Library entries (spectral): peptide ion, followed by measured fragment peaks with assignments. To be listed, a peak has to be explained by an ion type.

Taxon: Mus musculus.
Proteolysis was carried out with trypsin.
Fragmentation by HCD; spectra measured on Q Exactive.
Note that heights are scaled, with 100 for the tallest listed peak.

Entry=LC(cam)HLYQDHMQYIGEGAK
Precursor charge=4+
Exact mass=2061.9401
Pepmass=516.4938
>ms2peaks
147.113 : 55 y1
244.094 : 18 internal-GEG
275.171 : 26 y3
411.180 : 21 b3
461.236 : 100 y5
534.240 : 24 b8++
599.765 : 30 b9++
663.787 : 66 b10++
745.318 : 20 b11++
770.354 : 23 y13++
//
Certainty: near certain

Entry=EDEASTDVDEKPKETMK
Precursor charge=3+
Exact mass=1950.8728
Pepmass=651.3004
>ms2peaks
147.113 : 14 y1
201.087 : 18 internal-EA
217.083 : 23 a2
227.067 : 63 b2-H2O
245.077 : 31 b2
304.115 : 19 internal-STD
356.109 : 73 b3-H2O
361.192 : 58 y3-H2O
379.201 : 16 y3
427.145 : 16 b4-H2O
495.769 : 14 y8++
508.246 : 16 y4
602.816 : 34 y10++
660.328 : 37 y11++
710.855 : 74 y12++
733.392 : 77 y6
754.370 : 100 y13++
780.875 : 14 y14-H2O++
789.890 : 65 y14++
845.408 : 14 y15-H2O++
854.406 : 24 y15++
861.489 : 17 y7
990.527 : 17 y8
1105.561 : 35 y9
//
Certainty: near certain

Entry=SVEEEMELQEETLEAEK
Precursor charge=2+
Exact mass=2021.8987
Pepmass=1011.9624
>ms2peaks
159.113 : 76 a2
187.108 : 52 b2
241.082 : 31 internal-EE-H2O
258.145 : 22 y2-H2O
259.093 : 44 internal-EE
261.091 : 19 internal-EM
316.152 : 27 b3
347.193 : 42 y3
370.126 : 24 internal-EEE-H2O
388.137 : 37 internal-EEE
390.135 : 19 internal-EEM
445.192 : 11 b4
476.236 : 47 y4
556.226 : 29 b5-H2O
574.237 : 22 b5
589.320 : 20 y5
687.271 : 11 b6-H2O
690.366 : 33 y6
705.275 : 19 b6
819.409 : 32 y7
834.317 : 25 b7
930.430 : 10 y8-H2O
948.454 : 67 y8
1058.499 : 10 y9-H2O
1059.489 : 42 y9-NH3
1076.510 : 86 y9
1189.595 : 100 y10
1300.615 : 17 y11-H2O
1318.647 : 84 y11
1449.682 : 77 y12
1578.729 : 33 y13
1707.773 : 29 y14
//
Certainty: near certain